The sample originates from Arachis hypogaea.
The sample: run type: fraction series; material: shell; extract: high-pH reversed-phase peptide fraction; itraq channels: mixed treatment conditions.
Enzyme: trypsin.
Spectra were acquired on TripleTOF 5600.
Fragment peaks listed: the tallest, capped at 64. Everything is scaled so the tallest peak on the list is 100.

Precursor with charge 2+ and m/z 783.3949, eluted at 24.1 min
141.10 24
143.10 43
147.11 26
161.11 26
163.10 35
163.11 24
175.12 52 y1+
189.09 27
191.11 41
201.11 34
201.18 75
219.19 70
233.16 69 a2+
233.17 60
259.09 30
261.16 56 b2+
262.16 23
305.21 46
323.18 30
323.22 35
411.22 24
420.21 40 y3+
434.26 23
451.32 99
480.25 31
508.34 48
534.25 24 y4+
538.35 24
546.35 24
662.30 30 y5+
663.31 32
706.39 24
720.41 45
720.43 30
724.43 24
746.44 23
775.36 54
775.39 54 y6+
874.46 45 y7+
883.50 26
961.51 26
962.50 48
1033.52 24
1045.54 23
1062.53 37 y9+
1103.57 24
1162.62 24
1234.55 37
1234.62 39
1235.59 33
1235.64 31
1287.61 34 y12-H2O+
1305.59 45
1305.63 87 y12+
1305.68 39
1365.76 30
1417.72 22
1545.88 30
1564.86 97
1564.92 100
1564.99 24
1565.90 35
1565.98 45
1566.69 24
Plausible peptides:
- FLAGDTSVLQNMNR | very high, 99%
Modified residues: none
Calculated mass: 1564.7668 Da
Matched intensity: 21%
Cleavages seen: 8 of 13
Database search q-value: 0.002
Precursor neutral mass: 1564.775 Da